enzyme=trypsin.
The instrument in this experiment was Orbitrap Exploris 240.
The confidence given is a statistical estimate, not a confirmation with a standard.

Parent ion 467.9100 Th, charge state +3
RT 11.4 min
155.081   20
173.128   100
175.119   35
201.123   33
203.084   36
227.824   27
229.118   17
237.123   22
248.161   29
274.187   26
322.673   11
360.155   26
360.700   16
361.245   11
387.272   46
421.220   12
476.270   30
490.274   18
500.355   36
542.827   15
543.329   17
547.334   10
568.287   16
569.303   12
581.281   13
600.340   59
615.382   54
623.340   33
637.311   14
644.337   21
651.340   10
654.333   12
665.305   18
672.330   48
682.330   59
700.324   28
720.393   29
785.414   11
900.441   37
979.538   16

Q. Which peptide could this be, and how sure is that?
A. TYRFNPFDLTK, high, 99%

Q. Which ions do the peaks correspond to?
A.
m/z 682.330: b5
m/z 623.340: y5
m/z 476.270: y4
m/z 248.161: y2
m/z 720.393: y6
m/z 360.155: internal PFD
m/z 237.123: a2
m/z 665.305: b5-NH3
m/z 360.700: y6++
m/z 568.287: b4
m/z 581.281: internal YRFN
m/z 569.303: y9++
m/z 421.220: b3
m/z 654.333: a5
m/z 361.245: y3

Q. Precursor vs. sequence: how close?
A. The computed m/z is 467.9102; the error is therefore -0.5 ppm.

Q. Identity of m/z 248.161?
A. The annotation at m/z 248.161 is y2, which stands for the last 2 residues (TK), charge 1+.

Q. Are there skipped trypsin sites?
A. 1 missed: after R3.

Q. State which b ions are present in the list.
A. b3, b4 and b5.